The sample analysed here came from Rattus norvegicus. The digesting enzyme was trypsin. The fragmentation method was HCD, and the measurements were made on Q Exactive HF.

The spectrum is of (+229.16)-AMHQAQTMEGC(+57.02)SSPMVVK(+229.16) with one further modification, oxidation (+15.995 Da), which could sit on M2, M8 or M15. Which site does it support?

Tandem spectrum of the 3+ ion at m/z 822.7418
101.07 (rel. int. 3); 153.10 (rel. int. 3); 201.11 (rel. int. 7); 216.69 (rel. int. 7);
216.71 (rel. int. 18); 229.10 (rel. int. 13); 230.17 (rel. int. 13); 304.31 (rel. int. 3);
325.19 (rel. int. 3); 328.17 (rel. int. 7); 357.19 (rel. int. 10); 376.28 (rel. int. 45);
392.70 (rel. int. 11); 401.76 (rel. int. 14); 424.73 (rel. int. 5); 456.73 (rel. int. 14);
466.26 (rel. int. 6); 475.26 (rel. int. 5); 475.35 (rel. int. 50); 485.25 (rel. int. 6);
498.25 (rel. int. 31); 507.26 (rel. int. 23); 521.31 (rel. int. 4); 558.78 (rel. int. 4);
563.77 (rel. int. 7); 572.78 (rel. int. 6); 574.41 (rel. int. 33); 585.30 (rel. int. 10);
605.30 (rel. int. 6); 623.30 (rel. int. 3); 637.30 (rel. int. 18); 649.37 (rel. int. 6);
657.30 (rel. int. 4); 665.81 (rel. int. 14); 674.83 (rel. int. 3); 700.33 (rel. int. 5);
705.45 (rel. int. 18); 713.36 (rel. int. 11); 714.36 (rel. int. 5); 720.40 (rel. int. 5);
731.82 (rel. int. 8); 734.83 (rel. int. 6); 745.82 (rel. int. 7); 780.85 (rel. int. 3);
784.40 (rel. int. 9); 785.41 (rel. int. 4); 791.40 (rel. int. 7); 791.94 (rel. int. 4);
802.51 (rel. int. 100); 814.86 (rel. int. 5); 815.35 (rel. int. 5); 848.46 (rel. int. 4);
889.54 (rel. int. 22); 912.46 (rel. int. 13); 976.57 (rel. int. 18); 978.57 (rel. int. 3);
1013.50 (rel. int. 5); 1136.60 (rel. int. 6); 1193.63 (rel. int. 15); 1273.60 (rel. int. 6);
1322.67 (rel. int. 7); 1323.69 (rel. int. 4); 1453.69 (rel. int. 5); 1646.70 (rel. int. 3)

The modification resides on M2; written in full, (+229.16)-AM(+15.99)HQAQTMEGC(+57.02)SSPMVVK(+229.16). Compatible with b6++ at 456.73, b7++ at 507.26 and b6 at 912.46: M2. Not compatible: M8. Ion(s) b7++ at 507.26, y5 at 802.51 and y6 at 889.54: match for M2, no match for M15.

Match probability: 99%
Explained peaks: immonium Q 101.07; PM-CO internal 201.11; PM internal 229.10; cleaved tag 230.17; PMV internal 328.17; b4++ 357.19; y1 376.28; b5++ 392.70; y5++ 401.76; b6++ 456.73; y2 475.35; b7-H2O++ 498.25; b7++ 507.26; b3-CH4SO 521.31; b8-H2O++ 563.77; b8++ 572.78; y3 574.41; b3 585.30; b9++ 637.30; b4-CH4SO 649.37; b10-NH3++ 657.30; b10++ 665.81; y4 705.45; b4 713.36; b5-CH4SO 720.40; b11++ 745.82; b5 784.40; y5 802.51; b6-CH4SO 848.46; y6 889.54; b6 912.46; y7 976.57; b7 1013.50; y8 1136.60; y9 1193.63; b9 1273.60; y10 1322.67; y11 1453.69; b13-H2O 1646.70